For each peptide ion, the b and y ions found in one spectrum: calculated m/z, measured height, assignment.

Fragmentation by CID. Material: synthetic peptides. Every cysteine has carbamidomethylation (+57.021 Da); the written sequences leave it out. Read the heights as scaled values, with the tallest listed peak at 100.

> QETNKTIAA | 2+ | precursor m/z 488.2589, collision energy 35
- 443.735 (100) "b8++",
- 161.092 (31) "y2",
- 815.426 (24) "b7",
- 718.409 (19) "y7",
- 408.217 (12) "b7++",
- 473.199 (10) "b4",
- 359.708 (9) "y7++",
- 258.108 (9) "b2",
- 375.224 (7) "y4",
- 617.362 (5) "y6",
- 503.319 (5) "y5",
- 847.452 (4) "y8",
- 359.156 (4) "b3",
- 702.342 (4) "b6",
- 274.176 (3) "y3",
- 424.230 (3) "y8++",
- 886.463 (2) "b8",
- 601.294 (1) "b5",
- 351.674 (1) "b6++",
- 252.163 (1) "y5++",
- 309.184 (1) "y6++",
- 301.151 (1) "b5++"

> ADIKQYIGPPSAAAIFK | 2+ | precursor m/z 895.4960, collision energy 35
- 958.536 (100) "y10",
- 802.464 (83) "y15++",
- 832.456 (44) "b7",
- 1071.620 (37) "y11",
- 1234.683 (33) "y12",
- 901.514 (24) "y9",
- 1362.742 (15) "y13",
- 719.372 (15) "b6",
- 745.922 (14) "y14++",
- 556.309 (10) "b5",
- 748.909 (9) "b15++",
- 1496.811 (7) "b15",
- 804.461 (6) "y8",
- 1383.727 (4) "b14",
- 428.250 (3) "b4",
- 294.181 (3) "y2",
- 478.302 (3) "y4",
- 1312.690 (3) "b13",
- 549.340 (3) "y5",
- 707.409 (2) "y7",
- 1643.879 (2) "b16",
- 620.377 (2) "y6",
- 407.265 (2) "y3",
- 1241.652 (2) "b12",
- 692.367 (2) "b14++",
- 986.531 (1) "b9",
- 822.443 (1) "b16++",
- 300.155 (1) "b3",
- 1170.615 (1) "b11",
- 681.874 (1) "y13++",
- 451.261 (1) "y9++",
- 445.243 (1) "b8++",
- 621.330 (1) "b12++",
- 889.478 (1) "b8",
- 542.295 (1) "b10++",
- 1083.583 (1) "b10",
- 1490.837 (1) "y14"

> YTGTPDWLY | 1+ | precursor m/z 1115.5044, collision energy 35
- 693.324 (100) "y5",
- 934.430 (63) "b8",
- 821.346 (20) "b7",
- 851.393 (12) "y7",
- 635.267 (10) "b6",
- 794.372 (6) "y6",
- 952.441 (4) "y8",
- 423.187 (4) "b4",
- 481.245 (3) "y3",
- 596.271 (1) "y4",
- 520.240 (1) "b5",
- 322.140 (1) "b3"